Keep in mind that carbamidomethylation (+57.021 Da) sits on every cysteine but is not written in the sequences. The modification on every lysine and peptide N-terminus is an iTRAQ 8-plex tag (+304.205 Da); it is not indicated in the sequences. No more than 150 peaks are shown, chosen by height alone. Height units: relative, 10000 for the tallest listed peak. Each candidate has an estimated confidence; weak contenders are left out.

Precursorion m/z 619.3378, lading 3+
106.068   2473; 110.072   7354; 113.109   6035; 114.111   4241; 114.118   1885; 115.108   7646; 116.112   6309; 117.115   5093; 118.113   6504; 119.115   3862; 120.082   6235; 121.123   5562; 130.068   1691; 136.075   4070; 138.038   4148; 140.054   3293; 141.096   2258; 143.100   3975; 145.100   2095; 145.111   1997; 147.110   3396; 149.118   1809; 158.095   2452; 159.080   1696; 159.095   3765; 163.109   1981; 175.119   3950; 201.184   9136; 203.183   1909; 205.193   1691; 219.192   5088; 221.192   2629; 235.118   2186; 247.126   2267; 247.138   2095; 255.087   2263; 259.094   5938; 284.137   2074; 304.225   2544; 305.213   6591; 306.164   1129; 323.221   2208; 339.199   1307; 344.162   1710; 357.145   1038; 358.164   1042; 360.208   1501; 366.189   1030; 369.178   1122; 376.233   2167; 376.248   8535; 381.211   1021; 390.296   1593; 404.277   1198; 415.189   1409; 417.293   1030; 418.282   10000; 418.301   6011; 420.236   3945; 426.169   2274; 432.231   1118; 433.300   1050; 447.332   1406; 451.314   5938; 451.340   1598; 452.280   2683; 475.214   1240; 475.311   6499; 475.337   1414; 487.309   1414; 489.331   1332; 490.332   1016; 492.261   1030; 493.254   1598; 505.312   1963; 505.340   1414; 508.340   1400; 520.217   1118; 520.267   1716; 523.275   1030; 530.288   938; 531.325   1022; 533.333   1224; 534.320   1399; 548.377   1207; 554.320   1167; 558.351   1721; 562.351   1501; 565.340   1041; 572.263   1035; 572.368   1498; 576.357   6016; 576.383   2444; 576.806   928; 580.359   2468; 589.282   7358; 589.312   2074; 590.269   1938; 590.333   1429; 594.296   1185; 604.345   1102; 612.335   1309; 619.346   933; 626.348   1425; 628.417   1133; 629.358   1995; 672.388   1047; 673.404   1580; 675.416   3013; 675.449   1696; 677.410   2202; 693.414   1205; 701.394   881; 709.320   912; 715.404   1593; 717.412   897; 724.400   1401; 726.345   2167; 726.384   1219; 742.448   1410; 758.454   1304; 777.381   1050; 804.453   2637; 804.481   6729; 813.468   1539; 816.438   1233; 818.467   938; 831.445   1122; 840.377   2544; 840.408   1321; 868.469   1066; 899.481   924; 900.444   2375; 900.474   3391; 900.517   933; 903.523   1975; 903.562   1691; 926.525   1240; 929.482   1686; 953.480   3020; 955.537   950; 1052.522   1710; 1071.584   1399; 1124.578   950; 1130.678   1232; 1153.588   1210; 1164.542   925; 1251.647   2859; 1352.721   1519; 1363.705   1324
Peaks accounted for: tag reporter = 115.108 | y4 = 589.282 | imm(H) = 110.072 | b5 = 804.481 | intact tag = 305.213 | tag reporter = 118.113 | tag reporter = 116.112 | tag reporter = 113.109 | b3 = 576.357 | b1 = 418.301 | tag reporter = 121.123 | tag reporter = 117.115 | tag reporter = 114.111 | y1 = 175.119 | tag reporter = 119.115 | imm(W) = 159.095 | y7 = 953.480 | y1-NH3 = 158.095 | y5 = 726.345 | tag reporter = 114.118 | b3-H2O = 558.351 | b4 = 675.449 | b6 = 903.562 | a1 = 390.296 | b2-H2O = 487.309 | b2 = 505.340 | y6 = 840.408 | y3-NH3 = 475.214 | b8 = 1130.678 | a3 = 548.377 | y2 = 306.164 | y4-NH3 = 572.263 | prec+++ = 619.346 | y5-NH3 = 709.320
Interpretation: LSAVEVLNHPWMR
Confidence: near certain, 99%
PTMs: only the fixed ones; Molecular formula: C77[13C]7H134N23[15N]O21S; Monoisotopic mass: 1855.0081 Da; Mass error: -8.9 ppm; Share of listed intensity explained: 33%; Bond coverage: 11 of 12; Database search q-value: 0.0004; Observed mass: 1854.992 Da; Residues the ladder does not order: P10-W11

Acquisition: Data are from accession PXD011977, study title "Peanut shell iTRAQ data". The material is from Arachis hypogaea. Digestion of the proteins employed trypsin. Instrument | TripleTOF 5600.